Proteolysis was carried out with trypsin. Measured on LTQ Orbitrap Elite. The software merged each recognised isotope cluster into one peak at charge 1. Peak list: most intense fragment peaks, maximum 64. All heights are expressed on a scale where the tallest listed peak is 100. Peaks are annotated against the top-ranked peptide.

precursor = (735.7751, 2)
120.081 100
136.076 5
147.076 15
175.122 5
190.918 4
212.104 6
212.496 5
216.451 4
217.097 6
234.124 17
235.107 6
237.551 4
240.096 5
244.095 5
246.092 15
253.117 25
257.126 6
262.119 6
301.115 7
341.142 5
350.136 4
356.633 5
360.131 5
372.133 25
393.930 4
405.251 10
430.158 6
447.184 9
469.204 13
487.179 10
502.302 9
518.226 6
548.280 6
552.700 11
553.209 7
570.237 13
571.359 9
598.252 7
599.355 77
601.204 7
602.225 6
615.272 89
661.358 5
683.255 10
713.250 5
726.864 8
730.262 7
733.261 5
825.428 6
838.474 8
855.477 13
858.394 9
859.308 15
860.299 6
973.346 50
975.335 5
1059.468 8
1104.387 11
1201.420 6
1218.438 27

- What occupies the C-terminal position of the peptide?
  Serine (S)

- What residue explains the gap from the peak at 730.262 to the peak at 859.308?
  gap=129.046; residue=glutamate (E); residue mass=129.043

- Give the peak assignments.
  120.081  Imm-F
235.107  y2-18
253.117  y2
350.136  y3-17
360.131  int(NMN)
372.133  b3
553.209  b5-17
570.237  b5
602.225  int(PTC[+57.0215]EN)
730.262  b6
733.261  int(PTC[+57.0215]ENM)
859.308  b7
973.346  b8
1104.387  b9
1201.420  b10-17
1218.438  b10

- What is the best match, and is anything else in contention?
  C[+57.0215]PNPTC[+57.0215]ENMNFS
Reliability: very high, 98%

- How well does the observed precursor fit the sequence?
  Expected m/z 735.7760; deviation -1.2 ppm.

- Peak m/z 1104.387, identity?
  Assignment for m/z 1104.387: b9, i.e. the first 9 residues (CPNPTCENM), charge 1+.